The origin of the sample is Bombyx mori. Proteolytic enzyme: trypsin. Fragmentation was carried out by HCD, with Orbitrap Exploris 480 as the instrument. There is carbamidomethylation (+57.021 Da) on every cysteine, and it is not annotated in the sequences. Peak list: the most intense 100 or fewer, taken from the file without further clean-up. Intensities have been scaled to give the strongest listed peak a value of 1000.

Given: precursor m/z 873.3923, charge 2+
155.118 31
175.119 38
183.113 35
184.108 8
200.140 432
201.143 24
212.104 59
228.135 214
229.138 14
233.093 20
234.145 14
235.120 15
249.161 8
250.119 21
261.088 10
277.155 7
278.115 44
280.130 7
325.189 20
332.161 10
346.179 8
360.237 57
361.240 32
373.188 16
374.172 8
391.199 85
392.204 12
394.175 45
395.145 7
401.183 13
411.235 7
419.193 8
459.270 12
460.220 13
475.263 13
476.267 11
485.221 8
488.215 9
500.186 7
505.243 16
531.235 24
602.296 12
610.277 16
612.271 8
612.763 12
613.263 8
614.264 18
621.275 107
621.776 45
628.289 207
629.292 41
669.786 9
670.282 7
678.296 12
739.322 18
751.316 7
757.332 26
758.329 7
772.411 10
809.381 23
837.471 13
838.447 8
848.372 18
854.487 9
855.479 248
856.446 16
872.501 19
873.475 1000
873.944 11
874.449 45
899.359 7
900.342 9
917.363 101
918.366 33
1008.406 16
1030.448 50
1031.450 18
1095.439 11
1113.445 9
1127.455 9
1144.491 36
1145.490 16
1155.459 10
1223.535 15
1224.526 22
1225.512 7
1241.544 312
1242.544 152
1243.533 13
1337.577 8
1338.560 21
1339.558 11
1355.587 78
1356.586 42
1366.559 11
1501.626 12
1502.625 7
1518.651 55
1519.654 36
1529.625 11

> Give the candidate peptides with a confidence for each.
1. NIYNPNICEPHCSK, firm

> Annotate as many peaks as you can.
184.108 int. NP-CO
200.140 a2+
201.143 a2+ 13C
212.104 int. NP
228.135 b2+
229.138 b2+ 13C
234.145 y2+
235.120 int. PH
249.161 int. IY-CO
250.119 int. YN-CO
277.155 int. IY
278.115 int. YN
325.189 int. PNI
373.188 b3-H2O+
374.172 b3-NH3+
391.199 b3+
392.204 b3+ 13C
394.175 y3+
485.221 int. PNIC
488.215 b4-NH3+
505.243 b4+
531.235 y4+
602.296 b5+
610.277 y5-H2O+
612.271 y10-H2O++
612.763 y10-NH3++
613.263 y10-NH3++ 13C
614.264 int. PNICE
621.275 y10++
621.776 y10++ 13C
628.289 y5+
629.292 y5+ 13C
669.786 y11-NH3++
670.282 y11-NH3++ 13C
678.296 y11++
739.322 y6-H2O+
751.316 y12-NH3++
757.332 y6+
758.329 y6+ 13C
899.359 y7-H2O+
900.342 y7-NH3+
917.363 y7+
918.366 y7+ 13C
1030.448 y8+
1031.450 y8+ 13C
1127.455 y9-NH3+
1144.491 y9+
1145.490 y9+ 13C
1223.535 y10-H2O+
1224.526 y10-NH3+
1241.544 y10+
1242.544 y10+ 13C
1337.577 y11-H2O+
1338.560 y11-NH3+
1339.558 y11-NH3+ 13C
1355.587 y11+
1356.586 y11+ 13C
1501.626 y12-NH3+
1502.625 y12-NH3+ 13C
1518.651 y12+
1519.654 y12+ 13C

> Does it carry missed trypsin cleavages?
No.

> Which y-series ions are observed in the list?
y2, y3, y4, y5, y6, y7, y8, y9, y10, y11 and y12.

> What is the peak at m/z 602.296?
You are looking at b5+ at m/z 602.296, which corresponds to the first 5 residues (NIYNP), charge 1+.

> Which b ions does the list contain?
b2, b3, b4 and b5.